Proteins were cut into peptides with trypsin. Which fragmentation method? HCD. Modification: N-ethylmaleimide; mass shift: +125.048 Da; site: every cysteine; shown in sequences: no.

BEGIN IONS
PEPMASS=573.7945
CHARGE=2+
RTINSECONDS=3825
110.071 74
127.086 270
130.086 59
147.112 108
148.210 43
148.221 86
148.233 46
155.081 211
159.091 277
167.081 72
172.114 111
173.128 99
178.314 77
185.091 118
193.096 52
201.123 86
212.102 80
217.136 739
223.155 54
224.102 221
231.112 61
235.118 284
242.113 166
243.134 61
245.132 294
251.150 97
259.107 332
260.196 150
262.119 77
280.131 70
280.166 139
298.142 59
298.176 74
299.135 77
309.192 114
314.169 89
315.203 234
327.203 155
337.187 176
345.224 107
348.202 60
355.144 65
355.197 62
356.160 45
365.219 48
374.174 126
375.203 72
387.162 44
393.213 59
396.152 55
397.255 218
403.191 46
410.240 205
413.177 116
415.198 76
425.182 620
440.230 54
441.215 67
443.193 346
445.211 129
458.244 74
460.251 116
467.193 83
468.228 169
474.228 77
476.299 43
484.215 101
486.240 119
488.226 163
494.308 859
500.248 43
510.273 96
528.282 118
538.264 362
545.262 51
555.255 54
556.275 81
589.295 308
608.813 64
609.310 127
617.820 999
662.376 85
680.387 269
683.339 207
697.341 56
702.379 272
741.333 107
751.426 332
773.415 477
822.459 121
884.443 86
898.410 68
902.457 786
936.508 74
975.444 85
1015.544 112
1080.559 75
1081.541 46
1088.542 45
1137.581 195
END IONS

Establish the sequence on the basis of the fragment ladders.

Neutral mass 1145.574 Da (precursor m/z 573.7945, 2+).

y series, C-terminal residue first, counted from water plus a proton (19.018):
y(n) 345.224: +326.206 = a gap (residues unknown)
y(n) 460.251: +115.027 = D
y(n) 589.295: +129.044 = E
y(n) 702.379: +113.084 = L/I
y(n) 773.415: +71.036 = A
y(n) 902.457: +129.042 = E
y(n) 1015.544: +113.087 = L/I
Delta mass, final y ion to intact peptide (MH+): 131.04 = M

For the b series, read from the N-terminus and start from a proton (1.007):
b2 245.132: +244.125 = perhaps F + P, or L/I + M (order unknown)
b3 374.174: +129.042 = E
b4 445.211: +71.037 = A

So far the sequence reads MLEALED[gap 326.206], with masses in place of the unread parts. I and L are not distinguished.

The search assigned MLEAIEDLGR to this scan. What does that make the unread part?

LGR weighs 326.207, for the gap of 326.206.
Its calculated mass is 1145.575 Da, and the precursor gives 1145.574.

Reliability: 0.99
Explained peaks: 902.457 (y_8), 217.136 (a_2), 773.415 (y_7), 589.295 (y_5), 245.132 (b_2), 702.379 (y_6), 445.211 (b_4), 374.174 (b_3), 460.251 (y_4), 1015.544 (y_9), 345.224 (y_3), 314.169 (int LEA), 884.443 (y_8-H2O), 356.160 (b_3-H2O)